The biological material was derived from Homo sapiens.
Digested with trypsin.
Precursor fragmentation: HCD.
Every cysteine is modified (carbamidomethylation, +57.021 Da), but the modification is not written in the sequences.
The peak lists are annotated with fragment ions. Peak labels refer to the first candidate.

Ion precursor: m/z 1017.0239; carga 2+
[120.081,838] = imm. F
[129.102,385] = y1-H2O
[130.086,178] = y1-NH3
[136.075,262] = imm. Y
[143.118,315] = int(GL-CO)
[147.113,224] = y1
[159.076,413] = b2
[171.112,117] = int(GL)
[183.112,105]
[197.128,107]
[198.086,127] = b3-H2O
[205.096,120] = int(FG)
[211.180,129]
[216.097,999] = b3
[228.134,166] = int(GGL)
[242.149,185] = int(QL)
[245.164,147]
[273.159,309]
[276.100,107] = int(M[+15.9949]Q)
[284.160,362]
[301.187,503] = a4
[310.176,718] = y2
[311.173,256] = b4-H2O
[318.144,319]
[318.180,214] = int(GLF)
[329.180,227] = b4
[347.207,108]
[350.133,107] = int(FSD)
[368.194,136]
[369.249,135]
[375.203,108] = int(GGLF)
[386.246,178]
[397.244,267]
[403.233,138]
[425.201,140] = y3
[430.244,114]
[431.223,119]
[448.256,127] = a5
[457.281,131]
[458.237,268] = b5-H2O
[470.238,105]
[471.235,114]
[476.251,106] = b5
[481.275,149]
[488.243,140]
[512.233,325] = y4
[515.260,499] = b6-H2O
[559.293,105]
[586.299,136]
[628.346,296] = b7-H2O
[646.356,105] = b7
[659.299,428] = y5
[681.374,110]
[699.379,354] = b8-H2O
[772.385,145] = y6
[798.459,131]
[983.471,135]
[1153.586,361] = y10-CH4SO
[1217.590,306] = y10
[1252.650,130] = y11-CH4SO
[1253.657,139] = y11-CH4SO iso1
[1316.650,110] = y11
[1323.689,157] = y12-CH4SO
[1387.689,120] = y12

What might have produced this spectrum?
#1 TGGLFGLAVGLM[+15.9949]QLFSDYK | confident